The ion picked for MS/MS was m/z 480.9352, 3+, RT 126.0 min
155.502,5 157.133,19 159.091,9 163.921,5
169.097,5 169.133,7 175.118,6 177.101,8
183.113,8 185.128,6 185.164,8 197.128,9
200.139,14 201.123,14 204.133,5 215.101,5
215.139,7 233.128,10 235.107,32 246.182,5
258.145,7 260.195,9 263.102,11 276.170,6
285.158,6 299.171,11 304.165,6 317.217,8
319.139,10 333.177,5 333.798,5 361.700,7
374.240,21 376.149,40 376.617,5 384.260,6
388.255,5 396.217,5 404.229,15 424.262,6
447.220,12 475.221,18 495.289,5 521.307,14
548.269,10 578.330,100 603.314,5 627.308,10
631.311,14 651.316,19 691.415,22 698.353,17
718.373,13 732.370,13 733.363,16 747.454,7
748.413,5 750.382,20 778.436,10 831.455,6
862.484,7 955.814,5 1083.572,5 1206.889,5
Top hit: FKPYDVIGFGGLK
Confidence: 99%
Chemical formula: C71H105N15O17
Calculated mass: 1439.7813 Da
Matched intensity: 43%
Precursor neutral mass: 1439.784 Da
Termini: one end was not made by the enzyme
Fragment assignments: 578.33 y6, 376.15 PYD internal, 691.42 y7, 374.24 y4, 750.38 b6, 651.32 b5, 475.22 PYDV internal, 733.36 b6-17, 521.31 y5, 732.37 b6-18, 319.14 GFGG internal, 260.20 y2, 317.22 y3, 276.17 b2

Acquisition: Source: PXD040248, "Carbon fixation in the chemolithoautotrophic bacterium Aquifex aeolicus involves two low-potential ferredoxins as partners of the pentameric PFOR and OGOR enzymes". Derived from Aquifex aeolicus. Recorded for this sample: strain: VF5; material: cells; medium: SME mineral medium with thiosulfate under H2/CO2; time: late exponential phase; extract: total protein extract (5% SDS), S-Trap digestion. Proteolysis: trypsin. The spectra come from Q Exactive, and fragmentation was by HCD.